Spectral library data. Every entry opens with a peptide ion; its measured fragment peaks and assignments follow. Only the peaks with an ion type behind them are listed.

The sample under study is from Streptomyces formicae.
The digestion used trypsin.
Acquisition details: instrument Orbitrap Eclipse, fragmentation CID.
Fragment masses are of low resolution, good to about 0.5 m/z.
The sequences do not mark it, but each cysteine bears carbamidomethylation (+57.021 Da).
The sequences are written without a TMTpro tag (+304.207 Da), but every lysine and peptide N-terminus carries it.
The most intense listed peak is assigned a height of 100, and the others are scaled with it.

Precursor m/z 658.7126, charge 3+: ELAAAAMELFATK
416.23 8% b6++
451.33 100% y1+
452.30 11% y1+ iso1
481.81 17% b7++
546.41 69% b8++
552.34 67% y2+
553.37 9% y2+ iso1
602.83 75% b9++
605.40 24% y3-H2O+
623.43 37% y3+
676.36 57% b10++
711.89 92% b11++
752.49 20% y4-H2O+
760.47 3% b5+
762.42 88% b12++
770.45 17% y4+
771.42 4% y4+ iso1
831.50 8% b6+
832.57 2% b6+ iso1
962.50 3% b7+
1091.53 7% b8+
1092.44 2% b8+ iso1
1204.71 3% b9+
Confidence in the match: 99%